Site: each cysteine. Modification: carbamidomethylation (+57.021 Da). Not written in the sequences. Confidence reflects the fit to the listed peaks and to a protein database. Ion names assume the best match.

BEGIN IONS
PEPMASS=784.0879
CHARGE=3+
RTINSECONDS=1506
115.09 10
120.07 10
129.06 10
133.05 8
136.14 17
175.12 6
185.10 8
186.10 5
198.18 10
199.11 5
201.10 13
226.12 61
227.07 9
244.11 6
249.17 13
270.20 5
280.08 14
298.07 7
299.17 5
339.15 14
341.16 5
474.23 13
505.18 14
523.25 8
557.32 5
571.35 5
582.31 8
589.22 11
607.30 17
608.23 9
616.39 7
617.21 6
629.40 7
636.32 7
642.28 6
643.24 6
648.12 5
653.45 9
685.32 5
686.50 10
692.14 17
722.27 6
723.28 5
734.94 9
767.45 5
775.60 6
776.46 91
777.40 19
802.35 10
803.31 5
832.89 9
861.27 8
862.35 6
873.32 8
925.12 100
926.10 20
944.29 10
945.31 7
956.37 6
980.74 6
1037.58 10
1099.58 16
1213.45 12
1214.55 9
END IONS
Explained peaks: 175.12 is y1, 474.23 is y4, 589.22 is y5, 802.35 is y8, 873.32 is y9, 944.29 is y10, 1213.45 is y13, 607.30 is y13(2+), 776.46 is y17(2+), 832.89 is y18(2+), 925.12 is y20(2+), 1037.58 is y22(2+), 692.14 is y22(3+), 767.45 is y17-H2O(2+), 582.31 is b5-NH3, 249.17 is a2, 136.14 is Y immonium, 945.31 is y10 iso1, 1214.55 is y13 iso1
ID: YLPQPSIPGLAPTAAAGGVN(+0.98)GNKR (highly likely)
Mods: deamidation on N20 | Monoisotopic mass: 2349.2441 Da | Precursor error: -0.9 ppm | Matched intensity: 47% | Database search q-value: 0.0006 | Protein: Eukaryotic translation initiation factor 2A (eIF2A, Q9VNX8) | Precursor neutral mass: 2349.242 Da

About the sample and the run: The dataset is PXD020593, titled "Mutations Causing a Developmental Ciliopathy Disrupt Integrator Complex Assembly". Species in the dataset: Drosophila melanogaster and Homo sapiens. The digest was prepared with trypsin. The mass spectrometer used for acquisition was Orbitrap Fusion. MS2 resolution: low (0.5 m/z tolerance).